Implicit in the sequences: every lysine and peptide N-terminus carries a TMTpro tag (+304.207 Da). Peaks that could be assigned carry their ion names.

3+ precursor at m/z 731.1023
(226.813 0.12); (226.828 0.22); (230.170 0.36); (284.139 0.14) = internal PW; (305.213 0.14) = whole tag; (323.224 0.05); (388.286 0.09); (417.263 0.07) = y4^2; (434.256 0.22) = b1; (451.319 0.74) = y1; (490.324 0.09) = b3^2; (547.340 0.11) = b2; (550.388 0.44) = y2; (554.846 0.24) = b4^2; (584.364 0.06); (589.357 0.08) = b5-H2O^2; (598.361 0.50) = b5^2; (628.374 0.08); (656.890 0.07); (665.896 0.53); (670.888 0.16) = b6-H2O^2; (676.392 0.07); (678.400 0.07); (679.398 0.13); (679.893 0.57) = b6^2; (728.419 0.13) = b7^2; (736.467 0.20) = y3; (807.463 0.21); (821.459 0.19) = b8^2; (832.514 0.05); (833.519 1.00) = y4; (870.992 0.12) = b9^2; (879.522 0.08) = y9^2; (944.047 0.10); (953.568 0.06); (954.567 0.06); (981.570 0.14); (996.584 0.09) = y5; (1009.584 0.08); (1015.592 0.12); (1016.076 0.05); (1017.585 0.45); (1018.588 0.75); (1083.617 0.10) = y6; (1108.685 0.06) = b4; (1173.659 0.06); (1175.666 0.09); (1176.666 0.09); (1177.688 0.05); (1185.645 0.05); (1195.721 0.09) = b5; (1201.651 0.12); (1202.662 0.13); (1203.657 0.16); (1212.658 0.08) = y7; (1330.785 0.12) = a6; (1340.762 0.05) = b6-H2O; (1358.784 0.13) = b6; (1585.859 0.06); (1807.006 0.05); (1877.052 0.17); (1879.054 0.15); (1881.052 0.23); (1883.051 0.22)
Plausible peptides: {"ELKESYPWVK": "99%"}
Molecular formula: C85[13C]21H166N16[15N]6O26 | Precursor error: -0.9 ppm | Matched intensity: 52% | Backbone bonds with an ion: 9 of 9 | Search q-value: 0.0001

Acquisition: The protease here was trypsin. Instrument used: Orbitrap Fusion Lumos.